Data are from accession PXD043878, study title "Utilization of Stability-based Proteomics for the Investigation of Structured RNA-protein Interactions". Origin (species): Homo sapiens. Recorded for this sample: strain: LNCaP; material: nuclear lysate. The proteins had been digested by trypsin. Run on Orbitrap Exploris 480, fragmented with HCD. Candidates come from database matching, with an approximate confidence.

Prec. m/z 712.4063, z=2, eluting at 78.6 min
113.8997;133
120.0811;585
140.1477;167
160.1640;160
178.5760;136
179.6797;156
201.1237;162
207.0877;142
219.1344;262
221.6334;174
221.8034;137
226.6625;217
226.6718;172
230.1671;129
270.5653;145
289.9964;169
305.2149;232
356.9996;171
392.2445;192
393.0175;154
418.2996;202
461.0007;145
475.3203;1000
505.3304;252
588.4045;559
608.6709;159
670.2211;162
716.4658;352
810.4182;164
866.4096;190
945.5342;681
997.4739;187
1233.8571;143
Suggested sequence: [TMTpro]-LGLQNDLFSL (confidence 0.99)
Mods: a TMTpro tag on the N-terminus
Molecular formula: C59[13C]7H107N13[15N]2O19
Calculated mass: 1422.8043 Da
Error: -4.4 ppm
Share of listed intensity explained: 51%
Bonds covered: 6 of 9
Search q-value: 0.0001
Protein match: Puromycin-sensitive aminopeptidase (NPEPPS, P55786)
Residues: 616-625
Observed mass: 1422.798 Da
Peptide ends: one end was not made by the enzyme
Stretches of unproven order: N5-D6, L7-F8, S9-L10
Explained peaks: y2 (219.13); b1 (418.30); b2 (475.32); b3 (588.40); b4 (716.47); b6 (945.53); y2-H2O (201.12); imm. F (120.08); tag ion (305.21)